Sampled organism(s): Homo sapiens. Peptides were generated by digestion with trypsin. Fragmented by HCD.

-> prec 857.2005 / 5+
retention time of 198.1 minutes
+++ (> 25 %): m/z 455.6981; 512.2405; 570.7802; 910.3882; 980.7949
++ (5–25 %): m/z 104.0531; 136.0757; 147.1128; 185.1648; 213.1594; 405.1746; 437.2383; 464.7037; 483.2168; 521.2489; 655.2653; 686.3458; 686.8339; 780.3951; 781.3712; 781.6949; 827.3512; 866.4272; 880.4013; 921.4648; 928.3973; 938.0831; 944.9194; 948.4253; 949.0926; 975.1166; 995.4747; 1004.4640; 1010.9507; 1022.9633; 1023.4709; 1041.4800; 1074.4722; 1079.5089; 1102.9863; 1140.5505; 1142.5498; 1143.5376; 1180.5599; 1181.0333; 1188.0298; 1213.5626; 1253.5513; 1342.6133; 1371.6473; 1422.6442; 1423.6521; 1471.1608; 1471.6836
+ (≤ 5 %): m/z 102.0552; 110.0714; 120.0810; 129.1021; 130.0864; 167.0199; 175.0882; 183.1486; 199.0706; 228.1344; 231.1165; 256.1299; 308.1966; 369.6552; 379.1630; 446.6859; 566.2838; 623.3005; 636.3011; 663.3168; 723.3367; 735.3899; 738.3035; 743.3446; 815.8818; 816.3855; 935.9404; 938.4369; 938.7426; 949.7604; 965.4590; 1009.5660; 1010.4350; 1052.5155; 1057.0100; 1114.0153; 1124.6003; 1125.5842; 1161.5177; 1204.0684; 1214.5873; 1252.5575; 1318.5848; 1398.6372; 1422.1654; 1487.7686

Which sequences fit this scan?
HSTAEETATLVMAPPLEEGLGGAMEEMQPLHEDNFSREK (prob. 0.99)

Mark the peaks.
102.06 -> imm E | 104.05 -> imm M | 110.07 -> imm H | 120.08 -> imm F | 129.10 -> y1-H2O | 130.09 -> y1-NH3 | 147.11 -> y1 | 185.16 -> internal LV-CO | 213.16 -> internal LV | 228.13 -> internal GLG | 231.12 -> internal VM | 308.20 -> internal PPL | 369.66 -> b7-H2O++ | 405.17 -> b8-H2O++ | 437.24 -> internal PPLE | 455.70 -> b9-H2O++ | 464.70 -> b9++ | 512.24 -> b10-H2O++ | 521.25 -> b10++ | 566.28 -> internal PPLEE | 570.78 -> b11++ | 623.30 -> internal PPLEEG | 636.30 -> b12++ | 655.27 -> b6 | 686.35 -> y11++ | 738.30 -> b7-H2O | 780.40 -> y6 | 815.88 -> y13++ | 816.39 -> y13++ 13C | 827.35 -> b8 | 880.40 -> y14++ | 910.39 -> b9-H2O | 928.40 -> b9 | 935.94 -> y15-H2O++ | 944.92 -> y15++ | 948.43 -> y25+++ | 980.79 -> y26+++ | 1004.46 -> y27+++ | 1010.44 -> y16++ | 1023.47 -> b10-H2O | 1041.48 -> b10 | 1074.47 -> y18++ | 1102.99 -> y19++ | 1140.55 -> b11 | 1143.54 -> y9-H2O | 1161.52 -> y9 | 1188.03 -> y21++ | 1252.56 -> y22++ | 1342.61 -> b13 | 1371.65 -> y11 | 1422.17 -> y25++